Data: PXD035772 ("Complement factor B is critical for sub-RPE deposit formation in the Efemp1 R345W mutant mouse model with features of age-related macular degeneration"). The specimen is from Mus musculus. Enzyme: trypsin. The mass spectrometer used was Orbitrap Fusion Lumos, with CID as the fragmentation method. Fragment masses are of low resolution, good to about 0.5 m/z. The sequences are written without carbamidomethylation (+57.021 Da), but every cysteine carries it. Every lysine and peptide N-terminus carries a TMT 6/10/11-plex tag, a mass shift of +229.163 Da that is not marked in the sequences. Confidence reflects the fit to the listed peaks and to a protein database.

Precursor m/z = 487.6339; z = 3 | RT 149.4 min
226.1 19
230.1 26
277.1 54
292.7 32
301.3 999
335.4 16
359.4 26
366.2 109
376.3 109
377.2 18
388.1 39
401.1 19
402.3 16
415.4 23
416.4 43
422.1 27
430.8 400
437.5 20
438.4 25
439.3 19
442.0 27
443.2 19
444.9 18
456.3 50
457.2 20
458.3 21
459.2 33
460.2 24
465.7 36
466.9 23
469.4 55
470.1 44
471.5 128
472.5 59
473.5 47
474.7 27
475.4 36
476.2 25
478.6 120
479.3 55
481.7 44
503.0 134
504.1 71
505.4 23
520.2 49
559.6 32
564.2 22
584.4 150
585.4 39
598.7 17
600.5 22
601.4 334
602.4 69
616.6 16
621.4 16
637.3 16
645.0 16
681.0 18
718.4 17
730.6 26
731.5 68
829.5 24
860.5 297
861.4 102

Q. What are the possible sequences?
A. LIQFEPQK, probability 0.99

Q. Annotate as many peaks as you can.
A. y1 at 376.3, y3 at 601.4, y3^2 at 301.3, y6^2 at 503.0, b2 at 456.3, b3 at 584.4, b4 at 731.5, b5 at 860.5, b5^2 at 430.8, b6^2 at 479.3, b4^2 or y4^2 at 366.2, y1 iso1 at 377.2, b2 iso1 at 457.2, b3 iso1 at 585.4, y3 iso1 at 602.4, b5 iso1 at 861.4

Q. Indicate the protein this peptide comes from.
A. Recoverin (Rcvrn, P34057), residues 185 to 192.

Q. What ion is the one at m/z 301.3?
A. The peak at m/z 301.3 is the ion y3^2, which here means the last 3 residues (PQK), charge 2+.